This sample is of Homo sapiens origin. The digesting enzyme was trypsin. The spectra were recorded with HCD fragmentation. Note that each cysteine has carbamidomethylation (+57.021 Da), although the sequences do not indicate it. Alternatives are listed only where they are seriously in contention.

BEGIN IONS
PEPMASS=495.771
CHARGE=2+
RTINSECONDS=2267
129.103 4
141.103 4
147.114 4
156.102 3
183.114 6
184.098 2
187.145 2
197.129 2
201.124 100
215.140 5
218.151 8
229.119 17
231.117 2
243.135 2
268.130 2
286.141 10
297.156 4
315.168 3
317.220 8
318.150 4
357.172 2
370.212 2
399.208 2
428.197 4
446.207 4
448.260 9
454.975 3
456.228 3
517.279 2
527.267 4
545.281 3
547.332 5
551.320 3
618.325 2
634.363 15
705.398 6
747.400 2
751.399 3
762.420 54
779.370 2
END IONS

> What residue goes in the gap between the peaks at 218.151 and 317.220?
The gap is 99.069, which matches valine (V), residue mass 99.068.

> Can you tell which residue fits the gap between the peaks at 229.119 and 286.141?
The spacing of 57.022 matches glycine (G), whose residue mass is 57.021.

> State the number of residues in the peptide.
It has 10 residues.

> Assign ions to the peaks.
{"y(1) +K": 147.114, "y(2) +A": 218.151, "y(3) +V": 317.220, "y(4) +M": 448.260, "y(5) +V": 547.332, "y(6) +S": 634.363, "y(7) +A": 705.398, "y(8) +G": 762.420, "b(2) +DL": 229.119, "b(3) +G": 286.141, "y(1)-H2O": 129.103, "b(3)-H2O": 268.130, "a(2)": 201.124, "internal VM": 231.117, "internal GASV": 315.168, "internal SVM": 318.150}

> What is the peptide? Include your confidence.
- DLGASVMVAK (prob. 0.99)